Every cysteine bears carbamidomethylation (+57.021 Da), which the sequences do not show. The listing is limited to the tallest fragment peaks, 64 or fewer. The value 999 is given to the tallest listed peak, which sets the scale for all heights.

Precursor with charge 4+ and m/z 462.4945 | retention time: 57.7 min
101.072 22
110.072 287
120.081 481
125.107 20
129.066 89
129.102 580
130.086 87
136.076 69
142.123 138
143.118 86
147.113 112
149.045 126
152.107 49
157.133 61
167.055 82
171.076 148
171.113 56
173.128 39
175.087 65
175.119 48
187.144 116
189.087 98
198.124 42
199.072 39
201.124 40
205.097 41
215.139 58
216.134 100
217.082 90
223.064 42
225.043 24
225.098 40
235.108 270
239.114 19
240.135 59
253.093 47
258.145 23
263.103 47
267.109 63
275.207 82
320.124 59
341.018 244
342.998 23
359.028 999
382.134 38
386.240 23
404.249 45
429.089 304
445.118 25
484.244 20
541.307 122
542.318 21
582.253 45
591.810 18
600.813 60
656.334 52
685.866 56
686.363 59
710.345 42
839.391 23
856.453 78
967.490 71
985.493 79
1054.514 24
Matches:
#1 LTDFGLSKESIDHEKK (secure, 99%)
Modifications: none; Molecular formula: C81H131N21O28; Theoretical neutral mass: 1845.9472 Da; Mass error: +0.9 ppm; Source protein: Ribosomal protein S6 kinase alpha-3 (RPS6KA3, P51812); Residues: 209-224; Protein's organism: Homo sapiens; Observed mass: 1845.949 Da; Order taken from the database: L1-T2, D3-F4, G5-L6, S7-K8, S10-I11
Fragment assignments:
101.072 22 unassigned
110.072 287 imm. H
120.081 481 imm. F
125.107 20 unassigned
129.066 89 unassigned
129.102 580 y1-H2O
130.086 87 y1-NH3
136.076 69 unassigned
142.123 138 unassigned
143.118 86 unassigned
147.113 112 y1
149.045 126 unassigned
152.107 49 unassigned
157.133 61 unassigned
167.055 82 unassigned
171.076 148 unassigned
171.113 56 unassigned
173.128 39 unassigned
175.087 65 unassigned
175.119 48 unassigned
187.144 116 a2
189.087 98 unassigned
198.124 42 unassigned
199.072 39 unassigned
201.124 40 unassigned
205.097 41 unassigned
215.139 58 b2
216.134 100 unassigned
217.082 90 unassigned
223.064 42 unassigned
225.043 24 unassigned
225.098 40 unassigned
235.108 270 unassigned
239.114 19 unassigned
240.135 59 GLS-H2O internal
253.093 47 unassigned
258.145 23 GLS internal
263.103 47 unassigned
267.109 63 unassigned
275.207 82 y2
320.124 59 DFG internal
341.018 244 unassigned
342.998 23 unassigned
359.028 999 unassigned
382.134 38 DHE internal
386.240 23 y3-H2O
404.249 45 y3
429.089 304 unassigned
445.118 25 unassigned
484.244 20 y8-H2O²⁺
541.307 122 y4
542.318 21 unassigned
582.253 45 unassigned
591.810 18 y10-H2O²⁺
600.813 60 y10²⁺
656.334 52 y5
685.866 56 y12²⁺
686.363 59 y12²⁺+i
710.345 42 unassigned
839.391 23 unassigned
856.453 78 y7
967.490 71 y8-H2O
985.493 79 y8
1054.514 24 unassigned

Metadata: The sample material stems from Homo sapiens. Sample details: material: peripheral blood mononuclear cells; treatment: inflammatory stimulation; extract: cytoplasmic protein fraction; method: Q Exactive, shotgun LC-MS/MS. The proteins had been digested by trypsin. Fragmentation mode: HCD.